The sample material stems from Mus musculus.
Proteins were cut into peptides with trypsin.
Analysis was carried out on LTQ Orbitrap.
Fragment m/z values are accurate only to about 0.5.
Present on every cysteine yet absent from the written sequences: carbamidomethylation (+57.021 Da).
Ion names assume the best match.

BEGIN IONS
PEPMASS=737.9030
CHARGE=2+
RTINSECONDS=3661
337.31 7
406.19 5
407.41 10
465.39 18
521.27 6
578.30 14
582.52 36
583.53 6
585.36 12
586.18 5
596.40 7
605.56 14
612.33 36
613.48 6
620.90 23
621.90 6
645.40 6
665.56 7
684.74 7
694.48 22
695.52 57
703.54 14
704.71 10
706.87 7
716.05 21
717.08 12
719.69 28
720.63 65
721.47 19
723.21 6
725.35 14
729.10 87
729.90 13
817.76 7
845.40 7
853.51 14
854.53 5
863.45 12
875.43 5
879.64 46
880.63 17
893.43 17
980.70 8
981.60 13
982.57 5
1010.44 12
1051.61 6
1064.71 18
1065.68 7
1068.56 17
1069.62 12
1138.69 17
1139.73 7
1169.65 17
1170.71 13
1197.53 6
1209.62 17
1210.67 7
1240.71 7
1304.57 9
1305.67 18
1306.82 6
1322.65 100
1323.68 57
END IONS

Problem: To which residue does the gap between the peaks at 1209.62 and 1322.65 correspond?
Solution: Peak-to-peak difference 113.03; matches leucine or isoleucine (L/I), residue mass 113.08.

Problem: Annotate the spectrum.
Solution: y3 (337.31), y4 (465.39), y10 2+ (585.36), y5 (612.33), y5 isotope (613.48), y11 2+ (620.90), y6 (725.35), precursor-H2O 2+ (729.10), b8-H2O (845.40), y7 (853.51), y7 isotope (854.53), b8 (863.45), y8 (981.60), b9 (1010.44), y9-NH3 (1051.61), y9 (1068.56), y9 isotope (1069.62), y10 (1169.65), y10 isotope (1170.71), b11 (1209.62), b11 isotope (1210.67), y11 (1240.71), b12-H2O (1304.57), b12-NH3 (1305.67), b12-NH3 isotope (1306.82), b12 (1322.65), b12 isotope (1323.68)

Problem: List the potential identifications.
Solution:
1. AYATSQQIFQAIK(+6.02) | 0.99

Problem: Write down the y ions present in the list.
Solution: y3, y4, y5, y6, y7, y8, y9, y10 and y11.

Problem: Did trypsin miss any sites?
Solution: No site was missed.

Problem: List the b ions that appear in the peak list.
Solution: b8, b9, b11 and b12.